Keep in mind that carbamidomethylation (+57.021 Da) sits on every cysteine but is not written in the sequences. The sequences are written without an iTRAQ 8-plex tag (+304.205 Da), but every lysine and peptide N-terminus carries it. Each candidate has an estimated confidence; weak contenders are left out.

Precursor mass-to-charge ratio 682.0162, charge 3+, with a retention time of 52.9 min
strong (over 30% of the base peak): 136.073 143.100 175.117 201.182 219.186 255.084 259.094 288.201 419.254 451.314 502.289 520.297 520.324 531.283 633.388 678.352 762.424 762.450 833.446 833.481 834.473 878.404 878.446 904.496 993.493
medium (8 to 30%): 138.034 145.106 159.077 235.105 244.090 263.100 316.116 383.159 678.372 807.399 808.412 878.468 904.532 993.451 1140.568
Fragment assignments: 520.297 -> b2, 419.254 -> b1, 762.424 -> b4, 833.481 -> b5, 633.388 -> b3, 678.352 -> y5, 175.117 -> y1, 502.289 -> b2-H2O, 878.446 -> y7, 288.201 -> y2, 904.496 -> b6, 531.283 -> y4, 807.399 -> y6, 263.100 -> int. FN[Deamidated], 244.090 -> int. NE, 235.105 -> int. FN[Deamidated]-CO, 993.451 -> y8
Peptide: NTLEAAFN[Deamidated]AEFNEIR
Probability correct: 95%
Monoisotopic mass: 2043.0216 Da; Precursor mass error: +2.5 ppm; Explained intensity: 54%; Cleavages seen: 13 of 14; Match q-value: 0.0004; Neutral mass: 2043.027 Da; Order not fixed by the main ion series: N12-E13

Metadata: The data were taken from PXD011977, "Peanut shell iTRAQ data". Taxon: Arachis hypogaea. Sample details: run type: fraction series; material: shell; extract: high-pH reversed-phase peptide fraction; itraq channels: mixed treatment conditions. Digestion enzyme: trypsin. The instrument in this experiment was TripleTOF 5600.